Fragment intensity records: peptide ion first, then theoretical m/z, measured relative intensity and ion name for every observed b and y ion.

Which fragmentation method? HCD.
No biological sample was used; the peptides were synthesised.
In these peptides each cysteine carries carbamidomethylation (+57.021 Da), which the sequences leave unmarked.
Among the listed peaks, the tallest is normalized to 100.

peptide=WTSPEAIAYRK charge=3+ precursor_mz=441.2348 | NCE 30
147.113 5 y1
269.161 10 y4^2+
288.134 3 b2
303.214 4 y2
325.703 7 y5^2+
361.221 4 y6^2+
425.743 2 y7^2+
466.277 25 y3
474.269 73 y8^2+
517.785 22 y9^2+
537.314 100 y4
568.309 7 y10^2+
601.262 2 b5
650.398 34 y5
672.299 4 b6
721.436 36 y6
850.478 17 y7
947.531 13 y8

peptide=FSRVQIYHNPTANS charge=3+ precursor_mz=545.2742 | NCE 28
106.050 30 y1
220.093 15 y2
291.130 2 y3
309.672 6 b5^2+
391.209 2 b3
447.745 2 b7^2+
490.277 2 b4
516.275 20 b8^2+
573.296 100 b9^2+
618.336 8 b5
621.823 13 b10^2+
672.346 64 b11^2+
700.357 5 y12^2+
707.865 54 b12^2+
731.420 10 b6
764.886 49 b13^2+
894.483 12 b7
1031.542 11 b8
1145.585 14 b9

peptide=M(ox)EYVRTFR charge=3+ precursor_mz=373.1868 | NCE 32
175.119 52 y1
290.172 30 y4^2+
322.187 22 y2
339.706 100 y5^2+
348.163 7 b5^2+
421.238 63 y6^2+
423.235 41 y3
485.759 22 y7^2+

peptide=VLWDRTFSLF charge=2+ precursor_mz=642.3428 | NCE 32
166.086 50 y1
213.160 27 b2
279.170 16 y2
366.202 1 y3
503.261 2 b8^2+
670.367 5 b5
770.420 11 y6
771.415 7 b6
885.446 21 y7
918.483 11 b7
1005.515 44 b8
1071.526 100 y8
1118.599 20 b9
1184.610 11 y9

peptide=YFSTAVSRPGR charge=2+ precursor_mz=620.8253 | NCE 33
175.119 49 y1
232.140 4 y2
286.667 5 y5^2+
311.139 92 b2
329.193 100 y3
336.201 10 y6^2+
371.720 17 y7^2+
398.171 25 b3
422.243 29 y8^2+
465.759 89 y9^2+
485.294 10 y4
499.219 5 b4
539.294 87 y10^2+
570.256 7 b5
572.326 37 y5
671.395 34 y6
742.432 33 y7
843.480 22 y8
912.457 54 b8
930.512 81 y9
1066.532 19 b10
1077.580 7 y10

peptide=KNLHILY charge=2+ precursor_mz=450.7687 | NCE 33
182.081 30 y1
243.145 2 b2
247.148 12 b4^2+
295.165 21 y2
303.690 13 b5^2+
356.229 5 b3
360.232 4 b6^2+
493.288 100 b4
545.308 3 y4
606.372 45 b5
719.456 5 b6

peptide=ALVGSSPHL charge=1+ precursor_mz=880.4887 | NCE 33
185.128 10 b2
269.161 53 y2
284.197 4 b3
341.218 3 b4
366.214 100 y3
428.250 2 b5
453.246 10 y4
515.282 2 b6
540.278 6 y5
597.299 21 y6
696.367 15 y7
749.394 11 b8
809.452 2 y8

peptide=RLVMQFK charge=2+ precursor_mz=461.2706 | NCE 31
147.113 45 y1
250.654 3 b4^2+
270.192 4 b2
294.181 37 y2
314.684 2 b5^2+
369.261 27 b3
422.240 3 y3
500.301 64 b4
553.280 5 y4
628.360 100 b5
652.349 3 y5
765.433 4 y6
775.428 27 b6